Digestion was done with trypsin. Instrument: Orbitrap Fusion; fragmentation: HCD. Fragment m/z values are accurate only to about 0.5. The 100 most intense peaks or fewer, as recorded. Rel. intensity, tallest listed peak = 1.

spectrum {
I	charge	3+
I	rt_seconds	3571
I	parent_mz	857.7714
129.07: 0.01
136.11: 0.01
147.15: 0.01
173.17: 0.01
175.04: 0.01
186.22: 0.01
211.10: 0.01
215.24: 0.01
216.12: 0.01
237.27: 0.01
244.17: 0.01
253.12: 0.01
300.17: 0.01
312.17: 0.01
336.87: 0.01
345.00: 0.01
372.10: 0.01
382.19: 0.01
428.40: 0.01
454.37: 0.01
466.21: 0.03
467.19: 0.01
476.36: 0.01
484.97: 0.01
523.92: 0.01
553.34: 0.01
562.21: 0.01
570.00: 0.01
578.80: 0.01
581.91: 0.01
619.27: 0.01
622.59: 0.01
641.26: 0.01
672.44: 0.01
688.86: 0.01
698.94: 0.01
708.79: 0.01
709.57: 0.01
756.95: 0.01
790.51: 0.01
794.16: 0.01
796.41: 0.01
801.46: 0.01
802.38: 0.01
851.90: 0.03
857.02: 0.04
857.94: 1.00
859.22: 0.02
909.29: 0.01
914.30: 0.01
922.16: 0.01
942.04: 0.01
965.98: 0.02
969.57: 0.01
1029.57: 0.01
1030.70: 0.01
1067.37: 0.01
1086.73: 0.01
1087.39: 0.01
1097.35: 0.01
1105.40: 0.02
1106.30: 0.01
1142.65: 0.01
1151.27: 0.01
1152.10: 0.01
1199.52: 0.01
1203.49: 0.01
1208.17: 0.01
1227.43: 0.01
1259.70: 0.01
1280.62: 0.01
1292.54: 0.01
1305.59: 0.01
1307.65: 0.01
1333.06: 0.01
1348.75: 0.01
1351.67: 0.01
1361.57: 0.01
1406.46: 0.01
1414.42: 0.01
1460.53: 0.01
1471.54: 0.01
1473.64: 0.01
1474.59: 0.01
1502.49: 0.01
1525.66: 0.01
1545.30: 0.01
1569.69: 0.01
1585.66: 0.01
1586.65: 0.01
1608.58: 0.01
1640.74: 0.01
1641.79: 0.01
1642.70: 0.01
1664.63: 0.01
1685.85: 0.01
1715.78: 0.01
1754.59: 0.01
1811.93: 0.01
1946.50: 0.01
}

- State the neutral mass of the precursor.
  Neutral mass = 3 × (m/z − 1.00728) = 2570.292 Da.

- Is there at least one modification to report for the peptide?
  No reportable modification.

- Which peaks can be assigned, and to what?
  175.04 y1, 237.27 y4 2+, 253.12 b2-NH3, 300.17 y3-NH3, 382.19 b3-NH3, 466.21 y8 2+, 523.92 y9 2+, 641.26 b5, 672.44 y6-NH3, 698.94 b12 2+, 708.79 y12 2+, 802.38 y14 2+, 851.90 precursor-H2O 3+, 942.04 b16 2+, 965.98 y17 2+, 969.57 b8, 1029.57 y9-NH3, 1030.70 y18 2+, 1087.39 y19 2+, 1142.65 y20-H2O 2+, 1199.52 b21 2+, 1525.66 b13, 1585.66 y14-NH3, 1586.65 y14-NH3 isotope, 1640.74 b14, 1641.79 b14 isotope, 1715.78 y15

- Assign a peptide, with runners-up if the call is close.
  1. IRELESQIGELQEDLESERAAR	99%

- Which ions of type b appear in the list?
  b5, b8, b12, b13, b14, b16 and b21.

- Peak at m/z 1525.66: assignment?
  The ion b13 gives the peak at m/z 1525.66; it corresponds to the first 13 residues (IRELESQIGELQE), charge 1+.

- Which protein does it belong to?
  Myosin-9 (myh9.L, O93522), residues 1106 to 1127; the same sequence is also encoded elsewhere (other genes: 2).